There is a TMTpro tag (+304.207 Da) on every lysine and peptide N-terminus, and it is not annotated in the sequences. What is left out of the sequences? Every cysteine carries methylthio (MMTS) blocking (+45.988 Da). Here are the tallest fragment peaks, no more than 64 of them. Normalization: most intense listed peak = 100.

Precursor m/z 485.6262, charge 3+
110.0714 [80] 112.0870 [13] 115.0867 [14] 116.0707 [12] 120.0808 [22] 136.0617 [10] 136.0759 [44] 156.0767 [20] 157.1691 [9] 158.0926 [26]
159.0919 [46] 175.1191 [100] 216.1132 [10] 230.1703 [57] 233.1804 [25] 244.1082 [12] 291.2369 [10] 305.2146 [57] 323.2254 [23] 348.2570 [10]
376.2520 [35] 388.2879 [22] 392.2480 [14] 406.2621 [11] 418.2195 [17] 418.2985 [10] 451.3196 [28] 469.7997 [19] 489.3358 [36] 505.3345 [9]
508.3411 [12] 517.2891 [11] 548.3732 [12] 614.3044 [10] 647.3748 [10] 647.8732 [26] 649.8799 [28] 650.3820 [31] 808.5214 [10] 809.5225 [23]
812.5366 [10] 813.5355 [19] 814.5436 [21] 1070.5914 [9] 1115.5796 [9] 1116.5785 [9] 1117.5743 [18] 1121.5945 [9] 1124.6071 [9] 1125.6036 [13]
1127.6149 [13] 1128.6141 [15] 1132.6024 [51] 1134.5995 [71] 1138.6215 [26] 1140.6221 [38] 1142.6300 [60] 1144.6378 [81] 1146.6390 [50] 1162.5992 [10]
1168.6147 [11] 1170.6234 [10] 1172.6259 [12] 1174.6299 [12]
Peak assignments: 175.1191 [y1], 418.2195 [y3], 517.2891 [y4], 392.2480 [b1], 469.7997 [b3^2+], 158.0926 [y1-NH3], 614.3044 [y5-NH3], 112.0870 [imm. R-NH3], 159.0919 [imm. W], 305.2146 [whole tag]
Rank 1: SKNVGWR
Confidence in the match: 95%
Modifications: only the fixed ones; Monoisotopic mass: 1453.8651 Da; Precursor mass error: -5.7 ppm; Bonds covered: 4 of 6; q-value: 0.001; Source protein: DNA repair nuclease/redox regulator APEX1 (APEX1, P27695); Position in protein: 275-281; Residues whose order the peaks leave open: K2-N3, G5-W6

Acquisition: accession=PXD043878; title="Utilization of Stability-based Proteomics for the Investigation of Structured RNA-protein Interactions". Organism(s): Homo sapiens. Conditions of this sample: strain: LNCaP; material: nuclear lysate. Digested with trypsin. The peptide ions were fragmented by HCD; the mass spectrometer was Orbitrap Exploris 480.